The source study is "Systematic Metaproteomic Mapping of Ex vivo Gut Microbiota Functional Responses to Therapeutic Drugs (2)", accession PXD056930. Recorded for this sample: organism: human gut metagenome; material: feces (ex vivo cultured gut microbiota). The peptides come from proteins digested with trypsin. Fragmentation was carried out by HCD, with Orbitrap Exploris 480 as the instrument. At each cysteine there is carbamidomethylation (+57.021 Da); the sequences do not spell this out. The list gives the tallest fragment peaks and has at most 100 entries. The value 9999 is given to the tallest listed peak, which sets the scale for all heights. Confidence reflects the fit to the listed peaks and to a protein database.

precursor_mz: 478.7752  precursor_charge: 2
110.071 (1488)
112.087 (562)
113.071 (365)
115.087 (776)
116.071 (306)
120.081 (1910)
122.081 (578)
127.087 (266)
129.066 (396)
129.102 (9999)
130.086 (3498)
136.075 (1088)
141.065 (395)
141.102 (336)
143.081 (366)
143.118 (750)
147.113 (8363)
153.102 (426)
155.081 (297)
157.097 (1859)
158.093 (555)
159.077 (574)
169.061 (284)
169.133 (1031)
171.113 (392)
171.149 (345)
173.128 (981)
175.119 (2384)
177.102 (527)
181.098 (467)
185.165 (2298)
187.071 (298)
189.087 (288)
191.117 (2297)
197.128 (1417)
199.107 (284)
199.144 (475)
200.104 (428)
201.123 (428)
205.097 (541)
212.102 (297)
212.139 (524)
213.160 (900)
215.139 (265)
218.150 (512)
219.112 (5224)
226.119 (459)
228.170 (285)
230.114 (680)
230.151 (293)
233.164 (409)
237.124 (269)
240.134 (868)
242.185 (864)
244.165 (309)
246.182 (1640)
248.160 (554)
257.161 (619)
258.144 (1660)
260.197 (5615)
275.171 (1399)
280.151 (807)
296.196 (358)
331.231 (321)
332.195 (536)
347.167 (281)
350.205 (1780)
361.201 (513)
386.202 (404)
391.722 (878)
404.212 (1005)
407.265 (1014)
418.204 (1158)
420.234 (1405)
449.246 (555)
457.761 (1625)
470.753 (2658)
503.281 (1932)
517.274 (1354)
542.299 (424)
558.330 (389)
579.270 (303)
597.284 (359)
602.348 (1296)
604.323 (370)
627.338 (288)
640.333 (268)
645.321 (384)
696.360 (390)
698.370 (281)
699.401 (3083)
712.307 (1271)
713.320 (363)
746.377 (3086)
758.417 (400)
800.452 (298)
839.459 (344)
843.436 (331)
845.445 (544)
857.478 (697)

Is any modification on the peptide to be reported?
The answer is no.

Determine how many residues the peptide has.
Peptide length = 10 residues.

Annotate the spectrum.
147.113,y1+
218.150,y2+
275.171,y3+
404.212,y4+
503.281,y5+
604.323,y6+
800.452,y8+
857.478,y9+
157.097,b2+
130.086,y1-NH3+
201.123,y2-NH3+
257.161,y3-H2O+
258.144,y3-NH3+
386.202,y4-H2O+
391.722,y8-H2O++
839.459,y9-H2O+
420.234,y9-H2O++
129.102,a2+
228.170,a3+

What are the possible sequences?
VGVPTVEGAK
Estimated probability: 0.99
Other candidates: -

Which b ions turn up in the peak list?
b2.

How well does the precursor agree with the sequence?
Since the calculated m/z is 478.7742, the error works out to +2.1 ppm.

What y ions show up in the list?
y1, y2, y3, y4, y5, y6, y8 and y9.